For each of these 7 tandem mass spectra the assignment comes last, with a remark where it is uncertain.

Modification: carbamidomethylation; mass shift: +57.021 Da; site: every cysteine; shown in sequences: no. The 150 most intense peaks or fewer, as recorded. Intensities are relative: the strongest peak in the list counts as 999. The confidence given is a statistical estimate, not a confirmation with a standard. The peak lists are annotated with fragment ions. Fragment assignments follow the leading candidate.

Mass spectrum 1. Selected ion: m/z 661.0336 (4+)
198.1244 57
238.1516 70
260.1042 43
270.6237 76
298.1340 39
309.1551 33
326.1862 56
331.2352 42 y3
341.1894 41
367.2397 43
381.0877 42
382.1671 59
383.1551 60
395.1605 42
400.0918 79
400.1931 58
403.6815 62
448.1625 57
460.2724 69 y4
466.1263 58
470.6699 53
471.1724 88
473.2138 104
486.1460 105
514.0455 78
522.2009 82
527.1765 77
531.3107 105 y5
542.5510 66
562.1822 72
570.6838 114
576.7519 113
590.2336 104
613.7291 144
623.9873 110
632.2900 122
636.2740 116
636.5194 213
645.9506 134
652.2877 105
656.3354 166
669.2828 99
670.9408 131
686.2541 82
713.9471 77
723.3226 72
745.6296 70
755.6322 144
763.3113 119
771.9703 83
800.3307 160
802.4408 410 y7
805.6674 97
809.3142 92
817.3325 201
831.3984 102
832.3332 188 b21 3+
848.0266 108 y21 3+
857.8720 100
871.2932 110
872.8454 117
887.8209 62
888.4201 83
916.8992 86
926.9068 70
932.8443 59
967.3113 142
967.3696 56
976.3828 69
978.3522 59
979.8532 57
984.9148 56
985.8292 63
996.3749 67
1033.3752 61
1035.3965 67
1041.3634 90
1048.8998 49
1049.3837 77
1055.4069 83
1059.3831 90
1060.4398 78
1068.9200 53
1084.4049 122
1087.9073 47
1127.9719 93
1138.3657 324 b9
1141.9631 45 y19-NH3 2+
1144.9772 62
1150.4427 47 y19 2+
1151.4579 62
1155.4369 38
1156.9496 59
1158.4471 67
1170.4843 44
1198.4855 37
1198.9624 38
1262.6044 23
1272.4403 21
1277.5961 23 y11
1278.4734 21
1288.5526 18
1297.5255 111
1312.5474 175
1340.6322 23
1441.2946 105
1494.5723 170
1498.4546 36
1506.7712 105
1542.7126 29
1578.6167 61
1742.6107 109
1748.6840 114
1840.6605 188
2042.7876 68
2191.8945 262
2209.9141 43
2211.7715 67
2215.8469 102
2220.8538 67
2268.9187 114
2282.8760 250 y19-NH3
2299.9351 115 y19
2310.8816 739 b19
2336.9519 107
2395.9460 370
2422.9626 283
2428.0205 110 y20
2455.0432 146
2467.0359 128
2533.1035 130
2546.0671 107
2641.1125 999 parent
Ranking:
1. VNKECCHGDLLECADDRAELAK and a calcium ion in place of two protons (+37.947 Da), position not fixed by the fragments 40%
2. anything else 60%

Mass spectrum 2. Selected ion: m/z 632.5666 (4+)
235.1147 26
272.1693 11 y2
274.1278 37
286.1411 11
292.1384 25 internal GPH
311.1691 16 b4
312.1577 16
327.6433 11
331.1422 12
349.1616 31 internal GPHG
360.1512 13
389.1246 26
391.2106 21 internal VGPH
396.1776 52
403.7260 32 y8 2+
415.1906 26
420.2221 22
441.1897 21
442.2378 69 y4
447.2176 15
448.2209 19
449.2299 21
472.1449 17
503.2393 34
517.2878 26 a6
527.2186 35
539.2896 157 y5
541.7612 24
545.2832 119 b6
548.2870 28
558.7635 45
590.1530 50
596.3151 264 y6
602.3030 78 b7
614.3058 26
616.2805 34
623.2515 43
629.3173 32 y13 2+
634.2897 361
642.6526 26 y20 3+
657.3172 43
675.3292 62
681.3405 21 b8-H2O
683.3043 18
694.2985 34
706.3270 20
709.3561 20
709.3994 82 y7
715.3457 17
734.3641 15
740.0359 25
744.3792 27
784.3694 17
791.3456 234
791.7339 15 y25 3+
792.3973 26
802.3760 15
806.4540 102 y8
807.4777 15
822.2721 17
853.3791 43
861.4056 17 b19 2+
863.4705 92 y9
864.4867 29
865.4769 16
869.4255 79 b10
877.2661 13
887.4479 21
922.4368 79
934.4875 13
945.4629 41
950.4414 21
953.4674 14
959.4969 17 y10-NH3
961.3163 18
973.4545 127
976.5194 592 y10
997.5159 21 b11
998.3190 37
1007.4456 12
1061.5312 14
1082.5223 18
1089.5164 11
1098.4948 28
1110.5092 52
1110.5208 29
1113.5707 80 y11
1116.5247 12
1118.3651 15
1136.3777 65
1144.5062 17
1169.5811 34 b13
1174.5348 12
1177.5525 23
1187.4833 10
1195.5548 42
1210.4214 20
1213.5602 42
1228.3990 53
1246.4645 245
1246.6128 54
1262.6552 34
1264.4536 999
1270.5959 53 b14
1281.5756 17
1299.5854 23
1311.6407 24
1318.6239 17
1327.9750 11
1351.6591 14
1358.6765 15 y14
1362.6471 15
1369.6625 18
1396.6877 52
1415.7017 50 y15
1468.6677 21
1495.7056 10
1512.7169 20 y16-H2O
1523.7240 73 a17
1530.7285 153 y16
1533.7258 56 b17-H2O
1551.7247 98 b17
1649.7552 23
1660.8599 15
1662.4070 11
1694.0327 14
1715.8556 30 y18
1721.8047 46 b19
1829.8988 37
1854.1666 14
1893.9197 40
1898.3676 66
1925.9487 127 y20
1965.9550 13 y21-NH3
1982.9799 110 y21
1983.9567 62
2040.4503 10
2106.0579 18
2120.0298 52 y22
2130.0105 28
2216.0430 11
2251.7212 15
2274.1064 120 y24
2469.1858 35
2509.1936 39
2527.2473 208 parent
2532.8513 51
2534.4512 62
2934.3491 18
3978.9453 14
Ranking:
1. GPVGPHGPP(+15.99)GKDGTSGHP(+15.99)GPIGPP(+15.99)GPR 75%
2. anything else 25%

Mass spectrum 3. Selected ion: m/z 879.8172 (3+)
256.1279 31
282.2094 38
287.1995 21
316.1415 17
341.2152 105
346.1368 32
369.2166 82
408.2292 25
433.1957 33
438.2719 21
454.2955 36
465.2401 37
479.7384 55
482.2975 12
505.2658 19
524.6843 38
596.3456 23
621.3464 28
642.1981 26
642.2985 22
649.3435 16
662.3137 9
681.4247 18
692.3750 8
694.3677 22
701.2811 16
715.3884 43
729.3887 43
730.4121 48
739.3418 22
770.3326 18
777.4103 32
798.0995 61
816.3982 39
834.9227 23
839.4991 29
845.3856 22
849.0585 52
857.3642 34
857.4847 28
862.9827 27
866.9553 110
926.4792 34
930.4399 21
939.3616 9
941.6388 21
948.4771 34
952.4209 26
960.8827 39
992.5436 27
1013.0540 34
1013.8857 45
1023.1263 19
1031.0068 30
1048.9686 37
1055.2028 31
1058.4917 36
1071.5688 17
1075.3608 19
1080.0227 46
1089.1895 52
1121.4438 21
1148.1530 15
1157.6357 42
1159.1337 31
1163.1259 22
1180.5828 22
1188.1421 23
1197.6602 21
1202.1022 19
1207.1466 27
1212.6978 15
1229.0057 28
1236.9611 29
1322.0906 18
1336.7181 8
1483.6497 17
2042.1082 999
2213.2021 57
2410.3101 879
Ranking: unknown

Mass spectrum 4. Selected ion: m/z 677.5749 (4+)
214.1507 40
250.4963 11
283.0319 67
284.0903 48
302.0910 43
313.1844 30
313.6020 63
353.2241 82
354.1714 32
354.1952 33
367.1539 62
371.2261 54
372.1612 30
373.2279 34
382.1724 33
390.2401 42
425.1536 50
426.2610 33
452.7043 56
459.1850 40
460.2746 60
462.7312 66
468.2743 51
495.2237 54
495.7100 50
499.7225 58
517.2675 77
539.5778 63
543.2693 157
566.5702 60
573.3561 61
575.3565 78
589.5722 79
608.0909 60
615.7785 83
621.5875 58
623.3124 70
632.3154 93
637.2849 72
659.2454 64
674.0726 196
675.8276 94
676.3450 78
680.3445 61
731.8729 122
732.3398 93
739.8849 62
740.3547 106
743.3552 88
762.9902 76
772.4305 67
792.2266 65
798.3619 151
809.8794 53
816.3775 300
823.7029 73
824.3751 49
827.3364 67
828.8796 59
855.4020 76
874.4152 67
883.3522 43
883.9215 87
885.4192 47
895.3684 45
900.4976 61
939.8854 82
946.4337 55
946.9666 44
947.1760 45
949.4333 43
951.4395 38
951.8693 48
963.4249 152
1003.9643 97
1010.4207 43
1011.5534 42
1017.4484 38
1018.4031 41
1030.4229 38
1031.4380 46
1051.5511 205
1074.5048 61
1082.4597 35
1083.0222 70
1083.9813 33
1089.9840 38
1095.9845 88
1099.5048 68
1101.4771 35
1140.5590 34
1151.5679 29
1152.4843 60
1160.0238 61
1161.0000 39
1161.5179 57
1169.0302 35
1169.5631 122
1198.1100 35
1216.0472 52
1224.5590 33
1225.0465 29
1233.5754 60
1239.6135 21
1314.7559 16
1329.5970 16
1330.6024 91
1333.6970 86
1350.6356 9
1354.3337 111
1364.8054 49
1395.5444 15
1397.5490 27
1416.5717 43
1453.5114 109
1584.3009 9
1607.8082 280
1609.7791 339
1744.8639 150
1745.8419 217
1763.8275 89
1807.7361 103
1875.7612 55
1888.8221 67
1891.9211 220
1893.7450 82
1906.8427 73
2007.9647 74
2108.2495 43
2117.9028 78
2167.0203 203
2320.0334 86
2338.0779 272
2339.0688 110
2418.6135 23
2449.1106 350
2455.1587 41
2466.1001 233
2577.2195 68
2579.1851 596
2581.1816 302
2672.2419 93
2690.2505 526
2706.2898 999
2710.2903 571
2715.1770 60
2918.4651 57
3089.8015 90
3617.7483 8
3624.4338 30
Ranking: unidentified

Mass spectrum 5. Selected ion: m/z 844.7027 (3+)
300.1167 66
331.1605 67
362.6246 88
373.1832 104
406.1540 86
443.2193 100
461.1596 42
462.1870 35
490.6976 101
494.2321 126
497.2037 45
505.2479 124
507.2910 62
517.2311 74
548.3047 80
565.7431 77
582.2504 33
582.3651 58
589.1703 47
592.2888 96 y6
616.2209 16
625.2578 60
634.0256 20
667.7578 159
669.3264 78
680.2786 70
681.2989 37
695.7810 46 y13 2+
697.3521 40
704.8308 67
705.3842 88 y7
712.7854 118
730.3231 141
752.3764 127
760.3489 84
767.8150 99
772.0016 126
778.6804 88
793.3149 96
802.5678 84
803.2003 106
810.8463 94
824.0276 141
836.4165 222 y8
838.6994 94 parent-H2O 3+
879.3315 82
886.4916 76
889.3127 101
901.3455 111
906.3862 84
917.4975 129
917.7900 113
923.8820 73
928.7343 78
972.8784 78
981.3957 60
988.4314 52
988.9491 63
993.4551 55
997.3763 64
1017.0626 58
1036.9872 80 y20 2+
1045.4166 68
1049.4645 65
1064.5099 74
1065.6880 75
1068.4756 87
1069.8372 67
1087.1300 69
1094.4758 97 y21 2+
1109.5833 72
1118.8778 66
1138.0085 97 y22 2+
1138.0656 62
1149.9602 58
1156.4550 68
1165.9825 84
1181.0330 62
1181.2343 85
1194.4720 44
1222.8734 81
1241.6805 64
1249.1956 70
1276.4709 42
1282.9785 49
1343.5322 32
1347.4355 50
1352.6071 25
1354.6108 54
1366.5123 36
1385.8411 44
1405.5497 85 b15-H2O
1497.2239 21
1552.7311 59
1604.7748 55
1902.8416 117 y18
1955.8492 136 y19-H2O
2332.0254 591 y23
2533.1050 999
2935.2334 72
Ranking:
1. AEGSDVANAVLDGADCIMLSGETAK, carrying a calcium ion in place of two protons (+37.947 Da) at an undetermined site 40%
2. anything else 60%

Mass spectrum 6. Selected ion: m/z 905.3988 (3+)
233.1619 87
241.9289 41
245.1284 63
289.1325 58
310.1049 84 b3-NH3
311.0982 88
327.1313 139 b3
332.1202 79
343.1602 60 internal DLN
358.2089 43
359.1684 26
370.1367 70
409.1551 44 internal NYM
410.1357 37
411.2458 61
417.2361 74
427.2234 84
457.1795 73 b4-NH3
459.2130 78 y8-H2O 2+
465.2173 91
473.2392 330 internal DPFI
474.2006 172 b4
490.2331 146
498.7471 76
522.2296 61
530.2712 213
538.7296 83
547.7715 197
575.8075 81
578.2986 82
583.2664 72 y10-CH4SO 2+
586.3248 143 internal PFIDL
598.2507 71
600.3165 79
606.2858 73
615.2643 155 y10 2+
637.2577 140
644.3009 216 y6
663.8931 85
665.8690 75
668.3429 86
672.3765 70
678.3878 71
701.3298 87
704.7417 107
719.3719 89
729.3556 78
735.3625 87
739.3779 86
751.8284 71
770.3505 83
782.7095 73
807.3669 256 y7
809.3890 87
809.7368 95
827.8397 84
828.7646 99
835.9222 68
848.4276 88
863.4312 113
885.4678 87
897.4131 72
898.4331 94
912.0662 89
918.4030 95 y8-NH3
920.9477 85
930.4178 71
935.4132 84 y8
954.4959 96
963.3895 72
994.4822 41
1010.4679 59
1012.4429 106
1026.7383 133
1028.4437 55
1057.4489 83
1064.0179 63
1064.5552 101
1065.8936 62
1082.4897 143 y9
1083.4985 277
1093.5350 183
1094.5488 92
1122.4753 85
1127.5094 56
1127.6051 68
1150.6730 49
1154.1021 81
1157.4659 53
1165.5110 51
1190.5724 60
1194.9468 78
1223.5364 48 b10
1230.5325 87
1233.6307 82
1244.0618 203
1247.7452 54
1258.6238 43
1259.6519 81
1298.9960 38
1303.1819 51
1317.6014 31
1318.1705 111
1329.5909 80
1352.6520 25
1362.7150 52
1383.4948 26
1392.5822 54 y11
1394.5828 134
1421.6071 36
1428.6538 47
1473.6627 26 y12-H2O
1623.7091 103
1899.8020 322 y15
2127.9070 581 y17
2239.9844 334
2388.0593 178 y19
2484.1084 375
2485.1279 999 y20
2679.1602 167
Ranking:
1. NDPFIDLNYMVYM(+15.99)FQYDSTHGK 98%

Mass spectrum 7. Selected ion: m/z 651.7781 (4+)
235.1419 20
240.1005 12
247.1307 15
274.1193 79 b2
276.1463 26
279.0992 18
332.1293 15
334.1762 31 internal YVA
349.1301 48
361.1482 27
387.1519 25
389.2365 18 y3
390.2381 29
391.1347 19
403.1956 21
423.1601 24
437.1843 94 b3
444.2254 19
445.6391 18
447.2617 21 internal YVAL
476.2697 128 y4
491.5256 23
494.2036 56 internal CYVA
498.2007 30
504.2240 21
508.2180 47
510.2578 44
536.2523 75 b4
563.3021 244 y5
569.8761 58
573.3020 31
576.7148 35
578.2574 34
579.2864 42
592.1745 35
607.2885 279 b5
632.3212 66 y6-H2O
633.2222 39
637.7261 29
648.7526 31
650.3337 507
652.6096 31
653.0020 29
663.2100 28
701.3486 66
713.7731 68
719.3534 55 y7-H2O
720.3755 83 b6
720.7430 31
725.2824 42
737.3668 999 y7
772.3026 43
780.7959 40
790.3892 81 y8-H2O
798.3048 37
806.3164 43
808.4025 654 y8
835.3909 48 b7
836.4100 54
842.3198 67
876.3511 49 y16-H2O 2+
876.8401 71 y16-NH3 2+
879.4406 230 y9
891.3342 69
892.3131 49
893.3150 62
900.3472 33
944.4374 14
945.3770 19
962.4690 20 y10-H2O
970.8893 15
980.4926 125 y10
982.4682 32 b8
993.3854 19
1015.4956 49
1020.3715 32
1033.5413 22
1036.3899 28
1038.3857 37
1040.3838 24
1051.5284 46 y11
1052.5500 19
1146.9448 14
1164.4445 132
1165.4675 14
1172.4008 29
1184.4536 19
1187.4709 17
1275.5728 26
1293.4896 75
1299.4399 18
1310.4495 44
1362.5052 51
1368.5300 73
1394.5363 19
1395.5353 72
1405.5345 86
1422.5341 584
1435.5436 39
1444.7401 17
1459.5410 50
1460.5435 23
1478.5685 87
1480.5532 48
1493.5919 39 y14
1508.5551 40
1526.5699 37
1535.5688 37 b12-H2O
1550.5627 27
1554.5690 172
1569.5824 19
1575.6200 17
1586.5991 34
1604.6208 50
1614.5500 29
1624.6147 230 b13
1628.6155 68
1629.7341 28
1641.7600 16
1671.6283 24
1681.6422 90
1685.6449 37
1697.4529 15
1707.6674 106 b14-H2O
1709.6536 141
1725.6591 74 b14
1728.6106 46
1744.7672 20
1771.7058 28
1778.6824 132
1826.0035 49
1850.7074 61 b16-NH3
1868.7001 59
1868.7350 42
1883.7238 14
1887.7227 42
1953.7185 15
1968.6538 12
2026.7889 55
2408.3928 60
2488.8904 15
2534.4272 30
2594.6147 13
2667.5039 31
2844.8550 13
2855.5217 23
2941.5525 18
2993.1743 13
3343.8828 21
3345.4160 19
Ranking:
1. LCYVALDFEQEM(+15.99)ATAASSSSLEK + a calcium ion in place of two protons (+37.947 Da) (site open) 90%

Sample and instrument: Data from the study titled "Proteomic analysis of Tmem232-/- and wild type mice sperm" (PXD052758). The sample is from Mus musculus. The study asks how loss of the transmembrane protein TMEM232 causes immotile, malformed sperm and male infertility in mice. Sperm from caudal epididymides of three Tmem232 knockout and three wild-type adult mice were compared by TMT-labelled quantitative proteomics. The proteins underwent trypsin digestion. Acquisition was done on timsTOF Pro. Peaks come from MaxQuant's processed lists, in which most multiply charged fragments are given as 1+.